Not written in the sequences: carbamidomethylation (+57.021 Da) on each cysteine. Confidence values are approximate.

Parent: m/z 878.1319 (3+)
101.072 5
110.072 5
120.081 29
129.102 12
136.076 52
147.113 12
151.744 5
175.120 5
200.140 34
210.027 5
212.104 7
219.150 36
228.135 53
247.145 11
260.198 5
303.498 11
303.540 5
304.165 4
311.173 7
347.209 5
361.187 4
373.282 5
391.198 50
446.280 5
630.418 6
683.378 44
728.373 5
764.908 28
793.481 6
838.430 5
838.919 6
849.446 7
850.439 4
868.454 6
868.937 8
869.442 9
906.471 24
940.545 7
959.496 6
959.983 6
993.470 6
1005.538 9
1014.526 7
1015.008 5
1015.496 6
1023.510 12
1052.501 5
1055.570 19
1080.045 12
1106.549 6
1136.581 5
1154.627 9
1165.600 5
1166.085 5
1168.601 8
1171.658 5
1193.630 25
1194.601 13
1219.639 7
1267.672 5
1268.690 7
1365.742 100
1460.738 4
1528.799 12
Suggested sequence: VFGGLLQEITDYKYVGPGNSTFVK (prob. 99%)
Formula: C123H186N28O36
Calculated monoisotopic mass: 2631.3585 Da
Precursor mass error: +5.9 ppm
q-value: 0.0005
Protein match: Uncharacterized protein (KB449_32270, A0ABT6TSE8)
Neutral mass: 2631.374 Da
Residues whose order the peaks leave open: V1-F2, E8-I9, T10-K13, P17-V23
Fragment assignments: 228.135 is int(GGL) | 136.076 is imm(Y) | 219.150 is a2 | 120.081 is imm(F) | 1193.630 is y22++ | 906.471 is y9 | 129.102 is y1-H2O | 1023.510 is y18++ | 1080.045 is y19++ | 147.113 is y1 | 247.145 is b2 | 1005.538 is y10 | 1168.601 is y11 | 849.446 is y8 | 311.173 is int(VGPG) | 212.104 is int(GPG) | 959.496 is y17++ | 101.072 is imm(Q) | 838.430 is y15++ | 1136.581 is y20++ | 1015.008 is y18-NH3++ | 304.165 is b3 | 361.187 is b4

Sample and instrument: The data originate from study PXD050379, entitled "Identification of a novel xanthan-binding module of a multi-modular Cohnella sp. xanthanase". The sample was taken from Cohnella sp. Enzyme used for proteolysis: trypsin. Acquisition: HCD on Q Exactive HF.